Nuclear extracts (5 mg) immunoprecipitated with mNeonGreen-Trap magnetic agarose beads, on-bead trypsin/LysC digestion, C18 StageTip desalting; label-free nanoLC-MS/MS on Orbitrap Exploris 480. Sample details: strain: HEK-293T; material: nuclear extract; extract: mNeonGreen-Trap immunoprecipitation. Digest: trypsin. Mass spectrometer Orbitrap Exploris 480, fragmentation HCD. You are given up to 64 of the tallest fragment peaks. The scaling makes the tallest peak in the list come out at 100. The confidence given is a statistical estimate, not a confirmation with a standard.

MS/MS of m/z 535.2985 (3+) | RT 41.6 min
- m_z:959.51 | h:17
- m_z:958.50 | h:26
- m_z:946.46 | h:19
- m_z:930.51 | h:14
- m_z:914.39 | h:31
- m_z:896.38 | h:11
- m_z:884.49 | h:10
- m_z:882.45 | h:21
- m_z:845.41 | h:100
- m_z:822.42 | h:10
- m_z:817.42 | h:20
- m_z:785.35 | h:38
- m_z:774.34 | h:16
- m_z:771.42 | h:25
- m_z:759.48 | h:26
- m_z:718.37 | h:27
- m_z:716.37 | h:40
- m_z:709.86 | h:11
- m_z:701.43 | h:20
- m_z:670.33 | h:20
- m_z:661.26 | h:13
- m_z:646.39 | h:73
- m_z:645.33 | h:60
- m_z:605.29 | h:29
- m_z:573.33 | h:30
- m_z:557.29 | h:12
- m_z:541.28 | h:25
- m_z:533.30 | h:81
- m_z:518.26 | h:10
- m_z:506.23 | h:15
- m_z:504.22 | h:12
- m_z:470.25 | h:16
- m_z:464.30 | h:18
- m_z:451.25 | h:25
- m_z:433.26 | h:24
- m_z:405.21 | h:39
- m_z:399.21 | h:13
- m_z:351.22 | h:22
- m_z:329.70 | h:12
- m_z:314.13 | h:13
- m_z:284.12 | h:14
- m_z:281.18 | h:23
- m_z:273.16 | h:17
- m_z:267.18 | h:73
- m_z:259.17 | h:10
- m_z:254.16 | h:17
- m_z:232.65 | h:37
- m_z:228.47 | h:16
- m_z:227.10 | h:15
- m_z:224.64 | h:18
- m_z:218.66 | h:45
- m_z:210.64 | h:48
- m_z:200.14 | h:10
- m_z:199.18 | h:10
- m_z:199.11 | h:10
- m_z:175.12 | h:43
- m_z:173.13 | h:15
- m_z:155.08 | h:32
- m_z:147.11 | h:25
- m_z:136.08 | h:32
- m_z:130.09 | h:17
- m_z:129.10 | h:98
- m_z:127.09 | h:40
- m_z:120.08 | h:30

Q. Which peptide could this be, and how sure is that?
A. RLYPDAEIIKTER (prob. 0.99)

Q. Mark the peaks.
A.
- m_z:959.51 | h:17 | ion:none
- m_z:958.50 | h:26 | ion:b8
- m_z:946.46 | h:19 | ion:none
- m_z:930.51 | h:14 | ion:a8
- m_z:914.39 | h:31 | ion:none
- m_z:896.38 | h:11 | ion:none
- m_z:884.49 | h:10 | ion:none
- m_z:882.45 | h:21 | ion:none
- m_z:845.41 | h:100 | ion:b7
- m_z:822.42 | h:10 | ion:none
- m_z:817.42 | h:20 | ion:a7
- m_z:785.35 | h:38 | ion:none
- m_z:774.34 | h:16 | ion:none
- m_z:771.42 | h:25 | ion:none
- m_z:759.48 | h:26 | ion:y6
- m_z:718.37 | h:27 | ion:none
- m_z:716.37 | h:40 | ion:b6
- m_z:709.86 | h:11 | ion:none
- m_z:701.43 | h:20 | ion:none
- m_z:670.33 | h:20 | ion:none
- m_z:661.26 | h:13 | ion:none
- m_z:646.39 | h:73 | ion:y5
- m_z:645.33 | h:60 | ion:b5
- m_z:605.29 | h:29 | ion:none
- m_z:573.33 | h:30 | ion:none
- m_z:557.29 | h:12 | ion:none
- m_z:541.28 | h:25 | ion:none
- m_z:533.30 | h:81 | ion:y4
- m_z:518.26 | h:10 | ion:none
- m_z:506.23 | h:15 | ion:none
- m_z:504.22 | h:12 | ion:none
- m_z:470.25 | h:16 | ion:none
- m_z:464.30 | h:18 | ion:none
- m_z:451.25 | h:25 | ion:none
- m_z:433.26 | h:24 | ion:b3
- m_z:405.21 | h:39 | ion:y3
- m_z:399.21 | h:13 | ion:none
- m_z:351.22 | h:22 | ion:none
- m_z:329.70 | h:12 | ion:none
- m_z:314.13 | h:13 | ion:none
- m_z:284.12 | h:14 | ion:int. PDA
- m_z:281.18 | h:23 | ion:none
- m_z:273.16 | h:17 | ion:none
- m_z:267.18 | h:73 | ion:none
- m_z:259.17 | h:10 | ion:none
- m_z:254.16 | h:17 | ion:none
- m_z:232.65 | h:37 | ion:none
- m_z:228.47 | h:16 | ion:none
- m_z:227.10 | h:15 | ion:none
- m_z:224.64 | h:18 | ion:none
- m_z:218.66 | h:45 | ion:none
- m_z:210.64 | h:48 | ion:none
- m_z:200.14 | h:10 | ion:none
- m_z:199.18 | h:10 | ion:none
- m_z:199.11 | h:10 | ion:none
- m_z:175.12 | h:43 | ion:y1
- m_z:173.13 | h:15 | ion:none
- m_z:155.08 | h:32 | ion:none
- m_z:147.11 | h:25 | ion:none
- m_z:136.08 | h:32 | ion:immonium Y
- m_z:130.09 | h:17 | ion:none
- m_z:129.10 | h:98 | ion:none
- m_z:127.09 | h:40 | ion:b2-NH3^2
- m_z:120.08 | h:30 | ion:none
Probable co-eluting peptide: DKECGQLLISENQK (3+), giving 147.11: y1, 518.26: y4, 605.29: y5, 661.26: b6, 718.37: y6, 774.34: b7